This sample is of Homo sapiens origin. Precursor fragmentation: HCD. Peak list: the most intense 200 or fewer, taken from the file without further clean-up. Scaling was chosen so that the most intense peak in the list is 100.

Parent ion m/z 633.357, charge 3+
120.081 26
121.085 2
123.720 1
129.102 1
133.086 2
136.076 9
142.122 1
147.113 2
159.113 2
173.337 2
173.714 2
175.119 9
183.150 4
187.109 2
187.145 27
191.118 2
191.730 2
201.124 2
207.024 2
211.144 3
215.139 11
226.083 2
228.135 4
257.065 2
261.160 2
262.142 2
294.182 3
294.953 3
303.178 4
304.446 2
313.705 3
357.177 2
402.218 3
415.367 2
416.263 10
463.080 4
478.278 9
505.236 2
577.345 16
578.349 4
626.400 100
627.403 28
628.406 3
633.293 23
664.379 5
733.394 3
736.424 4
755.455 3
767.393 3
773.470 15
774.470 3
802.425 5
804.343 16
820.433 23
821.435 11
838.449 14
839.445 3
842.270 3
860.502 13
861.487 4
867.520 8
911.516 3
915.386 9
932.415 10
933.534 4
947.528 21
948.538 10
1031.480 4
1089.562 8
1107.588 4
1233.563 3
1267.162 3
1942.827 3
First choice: HINLVSSSLSSFPILQR
Confidence: 99%
Modified residues: none | Molecular formula: C85H140N24O25 | Calculated mass: 1897.0421 Da | Backbone bonds with an ion: 11 of 16 | Protein: Leucine-rich repeat-containing protein 49 (LRRC49, Q8IUZ0) | Position in protein: 67-83 | Neutral mass: 1897.049 Da | Residues the ladder does not order: H1-L4, P13-I14
Marked peaks: y5 at 626.400 | y5+i at 627.403 | immonium F at 120.081 | b8-H2O at 820.433 | y8 at 947.528 | b5 at 577.345 | y6 at 773.470 | b8 at 838.449 | y7 at 860.502 | b8-H2O+i at 821.435 | y8+i at 948.538 | y3 at 416.263 | y1 at 175.119 | b4 at 478.278 | b6 at 664.379 | b5+i at 578.349 | internal PI-CO at 183.150 | b11-H2O at 1107.588 | y2 at 303.178 | internal IN at 228.135 | y6+i at 774.470 | y5^2 at 313.705 | y5+2i at 628.406 | b7-H2O at 733.394 | internal PI at 211.144 | b8+i at 839.445 | internal VS at 187.109 | internal SL at 201.124 | immonium F+i at 121.085 | internal VS-CO at 159.113